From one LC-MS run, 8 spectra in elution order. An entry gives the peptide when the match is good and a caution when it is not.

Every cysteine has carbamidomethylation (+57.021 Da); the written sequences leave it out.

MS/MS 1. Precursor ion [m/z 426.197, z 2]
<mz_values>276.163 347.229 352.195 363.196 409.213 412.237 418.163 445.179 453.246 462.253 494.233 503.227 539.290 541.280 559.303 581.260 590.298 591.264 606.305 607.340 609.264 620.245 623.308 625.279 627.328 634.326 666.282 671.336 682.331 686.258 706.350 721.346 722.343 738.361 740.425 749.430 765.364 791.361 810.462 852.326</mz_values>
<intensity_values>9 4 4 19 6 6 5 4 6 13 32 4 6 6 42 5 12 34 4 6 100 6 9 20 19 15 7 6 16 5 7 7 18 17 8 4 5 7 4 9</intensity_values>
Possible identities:
1) ELDMSTR - 95%
Peaks accounted for: [(276.163, "y2"), (363.196, "y3"), (494.233, "y4"), (609.264, "y5"), (722.343, "y6")]

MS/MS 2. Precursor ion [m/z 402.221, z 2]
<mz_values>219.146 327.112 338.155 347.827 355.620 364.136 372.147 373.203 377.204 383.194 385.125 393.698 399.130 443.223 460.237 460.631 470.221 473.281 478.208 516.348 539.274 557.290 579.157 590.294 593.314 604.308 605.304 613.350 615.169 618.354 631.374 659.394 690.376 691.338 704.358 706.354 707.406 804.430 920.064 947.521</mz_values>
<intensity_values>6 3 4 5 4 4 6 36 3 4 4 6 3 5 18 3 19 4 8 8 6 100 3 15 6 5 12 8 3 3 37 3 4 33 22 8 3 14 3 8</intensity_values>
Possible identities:
1) VFPSPEK - 65%
Peaks accounted for: [(219.146, "a2"), (373.203, "y3"), (393.698, "precursor-17(2+)"), (460.237, "y4"), (539.274, "y5-18"), (557.290, "y5"), (704.358, "y6")]

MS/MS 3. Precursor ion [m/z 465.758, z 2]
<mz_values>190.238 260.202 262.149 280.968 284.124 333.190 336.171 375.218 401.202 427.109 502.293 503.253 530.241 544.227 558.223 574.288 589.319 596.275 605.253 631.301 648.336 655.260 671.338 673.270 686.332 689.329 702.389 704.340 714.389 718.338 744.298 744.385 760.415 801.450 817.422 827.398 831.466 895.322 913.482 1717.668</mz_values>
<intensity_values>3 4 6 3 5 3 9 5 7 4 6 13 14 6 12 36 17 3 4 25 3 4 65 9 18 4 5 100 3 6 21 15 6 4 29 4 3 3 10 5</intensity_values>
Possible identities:
1) IIEAEDLK - 40%
Peaks accounted for: [(260.202, "y2"), (375.218, "y3"), (671.338, "b6"), (686.332, "y6-18"), (704.340, "y6"), (817.422, "y7")]

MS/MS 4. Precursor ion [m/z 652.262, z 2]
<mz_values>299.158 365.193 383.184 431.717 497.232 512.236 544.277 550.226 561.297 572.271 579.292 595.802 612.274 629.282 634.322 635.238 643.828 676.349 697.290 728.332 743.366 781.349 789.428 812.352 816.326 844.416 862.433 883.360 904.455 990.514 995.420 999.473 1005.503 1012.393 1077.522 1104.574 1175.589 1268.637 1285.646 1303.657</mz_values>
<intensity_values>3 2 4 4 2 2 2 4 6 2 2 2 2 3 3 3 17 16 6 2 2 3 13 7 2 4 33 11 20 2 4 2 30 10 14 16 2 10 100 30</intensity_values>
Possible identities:
1) QYEADFDEMR - 85%
Peaks accounted for: [(550.226, "y4"), (697.290, "y5"), (883.360, "y7"), (1012.393, "y8")]

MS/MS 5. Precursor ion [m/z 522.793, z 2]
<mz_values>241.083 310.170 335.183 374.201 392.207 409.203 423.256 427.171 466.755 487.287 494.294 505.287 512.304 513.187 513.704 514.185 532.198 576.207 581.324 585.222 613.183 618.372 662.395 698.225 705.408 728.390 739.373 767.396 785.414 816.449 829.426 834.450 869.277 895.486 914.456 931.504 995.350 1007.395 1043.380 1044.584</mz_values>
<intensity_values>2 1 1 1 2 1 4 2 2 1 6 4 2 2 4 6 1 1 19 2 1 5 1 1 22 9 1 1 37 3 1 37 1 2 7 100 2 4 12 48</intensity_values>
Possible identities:
1) LPESLLGSTK - 95%
Peaks accounted for: [(335.183, "y3"), (374.201, "y4-18"), (392.207, "y4"), (409.203, "b4-18"), (487.287, "y5-18"), (505.287, "y5"), (618.372, "y6"), (705.408, "y7"), (816.449, "y8-18"), (834.450, "y8"), (931.504, "y9"), (1044.584, "precursor")]
Probably mixed in: EEGFSALYK (2+, m/z 522.25): y3 423.256, y4 494.294, y5 581.324, y6 728.390, y7 785.414, y8 914.456

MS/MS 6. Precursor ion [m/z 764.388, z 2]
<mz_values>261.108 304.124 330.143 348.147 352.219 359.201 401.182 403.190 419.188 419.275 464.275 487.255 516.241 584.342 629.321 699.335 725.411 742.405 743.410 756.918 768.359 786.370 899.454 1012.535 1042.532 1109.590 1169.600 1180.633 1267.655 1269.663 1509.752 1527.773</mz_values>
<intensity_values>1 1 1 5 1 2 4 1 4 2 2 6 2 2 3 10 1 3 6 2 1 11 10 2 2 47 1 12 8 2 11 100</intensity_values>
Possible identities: no confident match

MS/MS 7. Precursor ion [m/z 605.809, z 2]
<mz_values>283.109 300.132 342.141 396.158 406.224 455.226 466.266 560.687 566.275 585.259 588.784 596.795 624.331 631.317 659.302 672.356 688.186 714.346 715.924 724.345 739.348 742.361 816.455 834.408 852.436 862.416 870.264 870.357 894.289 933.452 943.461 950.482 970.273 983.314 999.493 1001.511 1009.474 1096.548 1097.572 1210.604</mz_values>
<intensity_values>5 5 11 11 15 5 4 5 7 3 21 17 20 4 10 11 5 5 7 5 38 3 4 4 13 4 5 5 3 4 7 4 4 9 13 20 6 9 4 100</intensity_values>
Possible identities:
1) NPFIDAFATSK - 95%
Peaks accounted for: [(342.141, "b3-17"), (406.224, "y4"), (455.226, "b4-17"), (596.795, "precursor-18(2+)"), (624.331, "y6"), (739.348, "y7"), (834.408, "y8-18"), (852.436, "y8"), (999.493, "y9"), (1096.548, "y10")]

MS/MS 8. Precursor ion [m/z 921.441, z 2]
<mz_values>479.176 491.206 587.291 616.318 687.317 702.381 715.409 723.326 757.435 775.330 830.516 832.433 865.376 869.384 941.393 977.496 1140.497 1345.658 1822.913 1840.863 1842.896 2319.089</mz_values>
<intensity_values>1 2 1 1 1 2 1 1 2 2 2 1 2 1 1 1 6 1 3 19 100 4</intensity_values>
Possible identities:
1) VPTFSGLFEYDEPANR - 60%
Peaks accounted for: [(702.381, "b7"), (1140.497, "y9")]

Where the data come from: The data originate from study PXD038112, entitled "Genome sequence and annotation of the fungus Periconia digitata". Organism of origin: Periconia digitata. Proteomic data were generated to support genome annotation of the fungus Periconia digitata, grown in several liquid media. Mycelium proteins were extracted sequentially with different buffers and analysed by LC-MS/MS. Proteins were cut into peptides with trypsin. Source instrument: timsTOF Pro.